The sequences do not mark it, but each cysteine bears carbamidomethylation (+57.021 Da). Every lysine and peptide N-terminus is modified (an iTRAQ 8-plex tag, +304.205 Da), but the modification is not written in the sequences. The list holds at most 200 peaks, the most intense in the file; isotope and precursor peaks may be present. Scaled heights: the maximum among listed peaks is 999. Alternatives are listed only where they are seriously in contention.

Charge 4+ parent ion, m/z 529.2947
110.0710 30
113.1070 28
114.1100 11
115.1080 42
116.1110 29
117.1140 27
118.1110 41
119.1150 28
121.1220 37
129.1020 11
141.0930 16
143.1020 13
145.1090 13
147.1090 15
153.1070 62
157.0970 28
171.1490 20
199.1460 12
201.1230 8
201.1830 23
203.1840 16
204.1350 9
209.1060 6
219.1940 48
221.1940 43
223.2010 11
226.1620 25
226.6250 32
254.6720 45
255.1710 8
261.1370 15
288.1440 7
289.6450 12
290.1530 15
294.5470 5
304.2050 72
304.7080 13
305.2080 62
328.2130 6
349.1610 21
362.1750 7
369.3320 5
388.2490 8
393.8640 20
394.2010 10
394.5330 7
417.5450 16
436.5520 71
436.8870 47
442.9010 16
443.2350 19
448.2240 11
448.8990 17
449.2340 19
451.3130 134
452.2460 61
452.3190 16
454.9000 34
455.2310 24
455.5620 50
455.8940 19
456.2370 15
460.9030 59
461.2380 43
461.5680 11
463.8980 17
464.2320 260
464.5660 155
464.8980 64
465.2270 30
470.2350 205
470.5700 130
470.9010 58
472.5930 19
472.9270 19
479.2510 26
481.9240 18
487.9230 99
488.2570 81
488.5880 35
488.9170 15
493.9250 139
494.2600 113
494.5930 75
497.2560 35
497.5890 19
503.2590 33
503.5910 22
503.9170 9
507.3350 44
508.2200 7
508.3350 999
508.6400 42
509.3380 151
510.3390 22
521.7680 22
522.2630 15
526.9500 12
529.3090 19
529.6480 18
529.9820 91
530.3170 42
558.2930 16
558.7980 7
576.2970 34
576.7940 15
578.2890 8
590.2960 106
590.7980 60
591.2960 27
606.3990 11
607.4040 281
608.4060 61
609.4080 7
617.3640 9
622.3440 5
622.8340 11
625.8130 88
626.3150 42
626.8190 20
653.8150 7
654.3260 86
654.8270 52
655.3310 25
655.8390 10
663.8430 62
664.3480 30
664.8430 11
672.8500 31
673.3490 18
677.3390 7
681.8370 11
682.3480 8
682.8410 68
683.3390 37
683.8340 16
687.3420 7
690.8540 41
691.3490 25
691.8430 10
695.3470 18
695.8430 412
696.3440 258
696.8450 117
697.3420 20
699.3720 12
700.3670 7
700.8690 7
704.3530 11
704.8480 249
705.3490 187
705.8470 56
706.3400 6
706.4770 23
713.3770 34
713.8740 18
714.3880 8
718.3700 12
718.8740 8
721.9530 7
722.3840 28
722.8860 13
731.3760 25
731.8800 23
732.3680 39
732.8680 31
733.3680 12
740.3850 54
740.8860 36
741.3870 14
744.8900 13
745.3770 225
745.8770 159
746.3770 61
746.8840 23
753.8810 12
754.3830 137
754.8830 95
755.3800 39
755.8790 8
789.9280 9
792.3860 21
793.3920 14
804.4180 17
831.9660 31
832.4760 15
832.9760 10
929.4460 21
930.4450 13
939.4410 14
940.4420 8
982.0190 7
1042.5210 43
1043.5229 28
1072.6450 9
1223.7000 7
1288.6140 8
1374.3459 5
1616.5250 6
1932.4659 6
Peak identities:
m/z 451.31: y1 +K
m/z 226.16: y1^2
m/z 508.34: y2 +G
m/z 254.67: y2^2
m/z 607.40: y3 +V
m/z 304.21: y3^2
m/z 706.48: y4 +V
m/z 1072.65: y8
m/z 831.97: y14^2
m/z 452.25: b1 +M(+15.99)
m/z 578.29: b3 +S(-18.01)G
m/z 792.39: b5 +VD
m/z 929.45: b6 +H
m/z 1042.52: b7 +I
m/z 521.77: b7^2
m/z 590.30: b8^2 +H
m/z 393.86: b8^3
m/z 625.81: b9^2 +A
m/z 417.55: b9^3
m/z 654.33: b10^2 +G
m/z 436.55: b10^3
m/z 704.85: b11^2 +T
m/z 470.24: b11^3
m/z 754.38: b12^2 +V
m/z 503.26: b12^3
m/z 695.84: b11-H2O^2
m/z 745.38: b12-H2O^2
m/z 129.10: GV-CO internal
m/z 157.10: GV internal
m/z 201.12: TV internal
m/z 110.07: immonium H
m/z 113.11: tag reporter
m/z 114.11: tag reporter
m/z 115.11: tag reporter
m/z 116.11: tag reporter
m/z 117.11: tag reporter
m/z 118.11: tag reporter
m/z 119.12: tag reporter
m/z 121.12: tag reporter
m/z 255.17: y2^2 13C
m/z 304.71: y3^2 13C
m/z 394.20: b8^3 13C
m/z 394.53: b8^3 13C2
m/z 436.89: b10^3 13C
m/z 452.32: y1 13C
m/z 470.57: b11^3 13C
m/z 470.90: b11^3 13C2
m/z 503.59: b12^3 13C
m/z 509.34: y2 13C
m/z 510.34: y2 13C2
m/z 590.80: b8^2 13C
m/z 591.30: b8^2 13C2
m/z 608.41: y3 13C
m/z 609.41: y3 13C2
m/z 626.32: b9^2 13C
m/z 626.82: b9^2 13C2
m/z 654.83: b10^2 13C
m/z 655.33: b10^2 13C2
m/z 696.34: b11-H2O^2 13C
m/z 696.85: b11-H2O^2 13C2
m/z 697.34: b11-H2O^2 13C3
m/z 705.35: b11^2 13C
m/z 705.85: b11^2 13C2
m/z 745.88: b12-H2O^2 13C
m/z 746.38: b12-H2O^2 13C2
m/z 746.88: b12-H2O^2 13C3
m/z 754.88: b12^2 13C
m/z 755.38: b12^2 13C2
m/z 755.88: b12^2 13C3
m/z 793.39: b5 13C
m/z 930.45: b6 13C
m/z 1043.52: b7 13C
Sequence: M(+15.99)S(-18.01)GVDHIHAGTVVGK
Posterior probability: 85%
Alternatives: another sequence or form (15%)
Molecular formula: C78[13C]14H152N26[15N]2O26S
Backbone bonds with an ion: 12 of 14
Observed mass: 2113.150 Da
Order not fixed by the main ion series: S2-G3, V4-D5

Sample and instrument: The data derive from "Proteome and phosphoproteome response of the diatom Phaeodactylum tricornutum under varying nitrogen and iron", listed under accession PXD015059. Sample from Phaeodactylum tricornutum. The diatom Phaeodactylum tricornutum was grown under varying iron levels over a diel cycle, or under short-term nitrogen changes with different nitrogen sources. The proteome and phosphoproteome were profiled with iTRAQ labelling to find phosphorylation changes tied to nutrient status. Recorded for this sample: material: cells. Proteins were cut into peptides with trypsin. Acquisition was done on LTQ Orbitrap Velos.